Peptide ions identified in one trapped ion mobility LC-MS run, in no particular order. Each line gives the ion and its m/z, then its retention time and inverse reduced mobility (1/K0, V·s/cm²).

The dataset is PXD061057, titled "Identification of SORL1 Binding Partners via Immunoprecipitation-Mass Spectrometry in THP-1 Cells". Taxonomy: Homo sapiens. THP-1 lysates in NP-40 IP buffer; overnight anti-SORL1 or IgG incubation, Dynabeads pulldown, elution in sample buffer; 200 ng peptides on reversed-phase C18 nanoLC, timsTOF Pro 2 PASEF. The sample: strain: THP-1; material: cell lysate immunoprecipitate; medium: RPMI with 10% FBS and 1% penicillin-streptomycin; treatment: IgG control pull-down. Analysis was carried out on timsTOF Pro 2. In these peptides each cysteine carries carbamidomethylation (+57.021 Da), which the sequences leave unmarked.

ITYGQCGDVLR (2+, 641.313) RT 30.5 min; 1/K0 = 0.925
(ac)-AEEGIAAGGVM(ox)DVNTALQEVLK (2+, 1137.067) RT 42.6 min; 1/K0 = 1.432
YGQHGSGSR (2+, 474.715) RT 26.3 min; 1/K0 = 0.783
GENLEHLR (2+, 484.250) RT 36.1 min; 1/K0 = 0.814
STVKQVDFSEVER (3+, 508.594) RT 16.0 min; 1/K0 = 0.777
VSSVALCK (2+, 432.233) RT 9.5 min; 1/K0 = 0.757
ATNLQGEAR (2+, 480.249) RT 6.3 min; 1/K0 = 0.816
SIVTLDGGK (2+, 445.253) RT 14.3 min; 1/K0 = 0.772
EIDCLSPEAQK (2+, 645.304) RT 13.5 min; 1/K0 = 0.917
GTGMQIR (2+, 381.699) RT 8.1 min; 1/K0 = 0.710
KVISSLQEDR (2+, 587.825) RT 36.3 min; 1/K0 = 0.896
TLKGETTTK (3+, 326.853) RT 27.7 min; 1/K0 = 0.714
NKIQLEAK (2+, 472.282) RT 7.5 min; 1/K0 = 0.823
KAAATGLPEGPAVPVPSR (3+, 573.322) RT 41.0 min; 1/K0 = 0.786
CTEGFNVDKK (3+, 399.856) RT 8.0 min; 1/K0 = 0.707
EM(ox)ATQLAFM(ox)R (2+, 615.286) RT 16.5 min; 1/K0 = 0.886
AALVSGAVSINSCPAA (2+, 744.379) RT 26.9 min; 1/K0 = 0.988
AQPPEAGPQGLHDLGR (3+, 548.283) RT 36.6 min; 1/K0 = 0.839
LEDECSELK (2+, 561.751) RT 10.0 min; 1/K0 = 0.873
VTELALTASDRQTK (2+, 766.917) RT 37.3 min; 1/K0 = 1.075
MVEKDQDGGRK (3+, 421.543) RT 37.0 min; 1/K0 = 0.732
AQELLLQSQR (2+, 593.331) RT 16.6 min; 1/K0 = 0.902
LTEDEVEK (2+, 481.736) RT 7.7 min; 1/K0 = 0.815
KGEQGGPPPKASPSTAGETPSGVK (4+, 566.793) RT 37.2 min; 1/K0 = 0.870
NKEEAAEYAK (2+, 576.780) RT 5.5 min; 1/K0 = 0.871
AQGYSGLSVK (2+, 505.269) RT 12.4 min; 1/K0 = 0.844
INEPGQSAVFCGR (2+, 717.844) RT 16.6 min; 1/K0 = 0.967
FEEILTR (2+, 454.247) RT 17.8 min; 1/K0 = 0.801
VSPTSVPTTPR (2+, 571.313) RT 12.4 min; 1/K0 = 0.877
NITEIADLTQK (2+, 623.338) RT 36.0 min; 1/K0 = 0.902
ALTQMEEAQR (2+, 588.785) RT 10.7 min; 1/K0 = 0.865
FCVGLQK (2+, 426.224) RT 32.6 min; 1/K0 = 0.778
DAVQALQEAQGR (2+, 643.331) RT 16.5 min; 1/K0 = 0.910
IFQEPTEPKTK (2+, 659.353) RT 35.8 min; 1/K0 = 0.950